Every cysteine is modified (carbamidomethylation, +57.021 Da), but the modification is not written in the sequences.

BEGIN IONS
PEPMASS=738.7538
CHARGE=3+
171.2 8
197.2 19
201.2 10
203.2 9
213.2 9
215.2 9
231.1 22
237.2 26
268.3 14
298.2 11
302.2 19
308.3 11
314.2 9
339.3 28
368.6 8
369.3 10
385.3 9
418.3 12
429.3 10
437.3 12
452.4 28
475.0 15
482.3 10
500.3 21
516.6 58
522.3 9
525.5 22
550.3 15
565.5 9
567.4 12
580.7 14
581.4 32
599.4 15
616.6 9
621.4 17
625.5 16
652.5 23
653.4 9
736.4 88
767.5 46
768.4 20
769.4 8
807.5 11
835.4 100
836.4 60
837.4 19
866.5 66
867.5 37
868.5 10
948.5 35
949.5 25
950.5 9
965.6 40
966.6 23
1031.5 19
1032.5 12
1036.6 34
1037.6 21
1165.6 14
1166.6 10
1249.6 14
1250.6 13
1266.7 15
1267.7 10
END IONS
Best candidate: VHAELADVLTEAVVDSILAIK(+8.01)
Estimated confidence: almost certain
Modified residues: a heavy SILAC label on K21
Molecular formula: C93[13C]6H168N22[15N]2O32
Share of listed intensity explained: 76%
Species: Homo sapiens
Precursor neutral mass: 2213.240 Da
Order not fixed by the main ion series: V1-H2, I20-K21
Ion assignments: 237.2 b2 | 268.3 y2 | 308.3 b3 | 339.3 y3 | 368.6 b7^2 | 418.3 b8^2 | 437.3 b4 | 452.4 y4 | 475.0 b9^2 | 516.6 b10-H2O^2 | 522.3 a5 | 525.5 b10^2 | 550.3 b5 | 565.5 y5 | 621.4 b6 | 625.5 b12^2 | 652.5 y6 | 653.4 y6 iso1 | 736.4 b7 | 767.5 y7 | 768.4 y7 iso1 | 835.4 b8 | 836.4 b8 iso1 | 866.5 y8 | 867.5 y8 iso1 | 948.5 b9 | 949.5 b9 iso1 | 965.6 y9 | 966.6 y9 iso1 | 1031.5 b10-H2O | 1032.5 b10-H2O iso1 | 1036.6 y10 | 1037.6 y10 iso1 | 1165.6 y11 | 1166.6 y11 iso1 | 1249.6 b12 | 1250.6 b12 iso1 | 1266.7 y12 | 1267.7 y12 iso1

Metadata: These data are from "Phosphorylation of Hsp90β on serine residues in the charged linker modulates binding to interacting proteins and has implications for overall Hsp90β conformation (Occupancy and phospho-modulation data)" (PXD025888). organism=Homo sapiens. Source instrument: Orbitrap Fusion. Expect fragment mass errors of up to 0.5 m/z.